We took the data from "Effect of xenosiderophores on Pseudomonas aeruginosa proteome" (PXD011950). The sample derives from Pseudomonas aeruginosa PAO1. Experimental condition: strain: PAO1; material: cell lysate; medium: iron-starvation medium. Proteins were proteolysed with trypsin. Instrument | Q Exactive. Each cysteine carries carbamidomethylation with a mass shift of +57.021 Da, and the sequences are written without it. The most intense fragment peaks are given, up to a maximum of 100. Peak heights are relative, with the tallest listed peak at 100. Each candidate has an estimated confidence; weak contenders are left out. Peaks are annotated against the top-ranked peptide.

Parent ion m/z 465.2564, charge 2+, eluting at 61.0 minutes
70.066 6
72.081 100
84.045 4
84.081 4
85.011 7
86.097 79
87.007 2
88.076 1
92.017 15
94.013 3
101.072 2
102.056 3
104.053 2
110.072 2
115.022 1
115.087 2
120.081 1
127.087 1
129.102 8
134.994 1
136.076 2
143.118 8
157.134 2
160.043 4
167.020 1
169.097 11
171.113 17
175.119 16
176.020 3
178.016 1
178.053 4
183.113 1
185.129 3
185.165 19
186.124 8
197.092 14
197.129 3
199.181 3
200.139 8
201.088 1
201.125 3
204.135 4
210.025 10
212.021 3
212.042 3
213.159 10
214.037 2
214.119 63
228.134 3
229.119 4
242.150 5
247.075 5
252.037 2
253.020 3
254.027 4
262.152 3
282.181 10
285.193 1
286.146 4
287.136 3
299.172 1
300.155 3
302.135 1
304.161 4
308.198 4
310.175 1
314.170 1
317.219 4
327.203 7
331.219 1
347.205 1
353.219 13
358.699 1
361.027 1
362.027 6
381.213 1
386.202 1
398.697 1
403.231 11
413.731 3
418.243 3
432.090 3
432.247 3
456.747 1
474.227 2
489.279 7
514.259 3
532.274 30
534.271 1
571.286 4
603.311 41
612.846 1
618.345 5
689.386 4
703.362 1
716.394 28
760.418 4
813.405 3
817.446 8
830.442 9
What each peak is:
m/z 175.119: y1
m/z 304.161: y2
m/z 403.231: y3
m/z 532.274: y4
m/z 603.311: y5
m/z 716.394: y6
m/z 358.699: y6++
m/z 830.442: y7
m/z 214.119: b2
m/z 327.203: b3
m/z 287.136: y2-NH3
m/z 386.202: y3-NH3
m/z 514.259: y4-H2O
m/z 813.405: y7-NH3
m/z 197.092: b2-NH3
m/z 310.175: b3-NH3
m/z 381.213: b4-NH3
m/z 186.124: a2
m/z 456.747: precursor-NH3++
m/z 157.134: internal LA-CO
m/z 185.129: internal LA
m/z 200.139: internal NL-CO
m/z 201.088: internal AE
m/z 201.125: internal EV-CO
m/z 228.134: internal NL
m/z 229.119: internal EV
m/z 299.172: internal NLA
m/z 300.155: internal AEV
m/z 314.170: internal LAE
m/z 72.081: immonium V
m/z 84.045: immonium E-H2O
m/z 86.097: immonium L/I
m/z 102.056: immonium E
Assignment: VNLAEVER
Conf.: 0.99
Mods: none
Molecular formula: C39H68N12O14
Bond coverage: 7 of 7
Protein: Indole-3-glycerol phosphate synthase (trpC, P20577)
Residues: 25-32
Taxon: Pseudomonas aeruginosa
Precursor neutral mass: 928.498 Da
Order taken from the database: none
Likely also present: LGAASVDLGK, 2+, precursor 465.76. Ions: b2 171.113, y2 204.135, b3 242.150, y3 317.219, y4 432.247, y6 618.345, y7 689.386, y8 760.418, y9 817.446